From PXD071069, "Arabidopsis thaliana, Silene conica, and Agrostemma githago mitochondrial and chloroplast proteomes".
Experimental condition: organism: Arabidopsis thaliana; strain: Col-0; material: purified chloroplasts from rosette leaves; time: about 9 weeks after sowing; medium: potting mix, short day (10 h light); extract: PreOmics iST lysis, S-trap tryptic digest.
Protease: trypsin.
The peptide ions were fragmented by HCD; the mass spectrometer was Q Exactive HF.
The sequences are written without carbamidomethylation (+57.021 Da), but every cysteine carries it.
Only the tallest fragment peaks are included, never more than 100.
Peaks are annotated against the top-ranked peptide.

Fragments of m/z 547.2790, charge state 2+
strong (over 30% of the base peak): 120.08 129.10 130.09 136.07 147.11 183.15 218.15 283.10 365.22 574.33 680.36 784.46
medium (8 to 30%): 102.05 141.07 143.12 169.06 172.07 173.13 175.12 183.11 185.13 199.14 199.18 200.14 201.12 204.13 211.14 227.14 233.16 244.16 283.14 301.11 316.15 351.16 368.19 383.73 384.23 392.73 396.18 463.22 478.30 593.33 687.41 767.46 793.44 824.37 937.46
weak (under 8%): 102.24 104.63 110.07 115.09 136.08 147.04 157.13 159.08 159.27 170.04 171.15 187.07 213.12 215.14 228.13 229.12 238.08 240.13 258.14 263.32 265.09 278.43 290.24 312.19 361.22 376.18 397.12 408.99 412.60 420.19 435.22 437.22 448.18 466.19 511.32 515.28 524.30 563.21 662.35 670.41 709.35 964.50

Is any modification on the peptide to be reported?
No, none.

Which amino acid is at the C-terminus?
Lysine, i.e. K.

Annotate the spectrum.
147.11 is y1 +K; 218.15 is y2 +A; 365.22 is y3 +F; 478.30 is y4 +I; 593.33 is y5 +D; 680.36 is y6 +S; 793.44 is y7 +L; 964.50 is y9 +GN; 187.07 is b2 +EG; 301.11 is b3 +N; 129.10 is y1-H2O; 130.09 is y1-NH3; 200.14 is y2-H2O; 201.12 is y2-NH3; 662.35 is y6-H2O; 169.06 is b2-H2O; 283.10 is b3-H2O; 396.18 is b4-H2O; 102.05 is a1; 159.08 is a2; 172.07 is GN internal; 228.13 is NL internal; 229.12 is DI internal; 316.15 is LSD internal; 376.18 is DIF internal; 463.22 is SDIF internal; 120.08 is immonium F

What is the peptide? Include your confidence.
EGNLSDIFAK
Certainty: 99%

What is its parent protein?
Protein root UVB sensitive 2, chloroplastic (RUS2, Q9SJX7, Arabidopsis thaliana), residues 212 to 221; the same sequence is also encoded elsewhere (other genes: 3).

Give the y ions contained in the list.
y1, y2, y3, y4, y5, y6, y7 and y9.

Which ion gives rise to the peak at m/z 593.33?
The peak at m/z 593.33 belongs to y5, i.e. the last 5 residues (DIFAK), charge 1+.

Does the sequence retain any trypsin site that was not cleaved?
No site was missed.